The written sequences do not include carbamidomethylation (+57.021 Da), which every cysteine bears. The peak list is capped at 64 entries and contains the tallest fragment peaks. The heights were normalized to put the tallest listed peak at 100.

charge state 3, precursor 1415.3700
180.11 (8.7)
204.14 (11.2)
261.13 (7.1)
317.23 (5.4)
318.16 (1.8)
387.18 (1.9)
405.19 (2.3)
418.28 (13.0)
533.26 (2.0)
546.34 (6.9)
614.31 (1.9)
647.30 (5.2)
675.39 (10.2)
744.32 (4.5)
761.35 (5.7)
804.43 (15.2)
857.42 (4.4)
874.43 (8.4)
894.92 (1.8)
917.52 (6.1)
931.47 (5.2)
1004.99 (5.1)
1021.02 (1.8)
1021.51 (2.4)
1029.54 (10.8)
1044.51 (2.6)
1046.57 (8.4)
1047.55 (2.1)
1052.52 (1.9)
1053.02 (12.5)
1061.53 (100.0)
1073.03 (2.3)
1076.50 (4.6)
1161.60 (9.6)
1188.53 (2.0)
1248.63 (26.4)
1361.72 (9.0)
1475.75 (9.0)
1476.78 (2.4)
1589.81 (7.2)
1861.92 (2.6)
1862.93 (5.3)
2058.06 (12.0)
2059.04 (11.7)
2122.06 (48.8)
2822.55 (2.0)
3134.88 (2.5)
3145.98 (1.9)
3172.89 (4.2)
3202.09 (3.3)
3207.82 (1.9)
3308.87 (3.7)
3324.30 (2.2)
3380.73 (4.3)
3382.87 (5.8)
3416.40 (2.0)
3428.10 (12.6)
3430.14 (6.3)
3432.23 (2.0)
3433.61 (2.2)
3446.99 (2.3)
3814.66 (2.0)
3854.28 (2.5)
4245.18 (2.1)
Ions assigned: none
Best candidate: QYRMQRDKEFRLKQSKIM[+15.9949]GSQNNLSDEIEEQTLGK (confidence 0.30) / QYRM[+15.9949]QRDKEFRLKQSKIMGSQNNLSDEIEEQTLGK (confidence 0.30) / other (confidence 0.40)
The doubt is over which residue is modified.
Measured neutral mass: 4243.088 Da

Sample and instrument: Sample origin: Homo sapiens. The fragmentation method was HCD.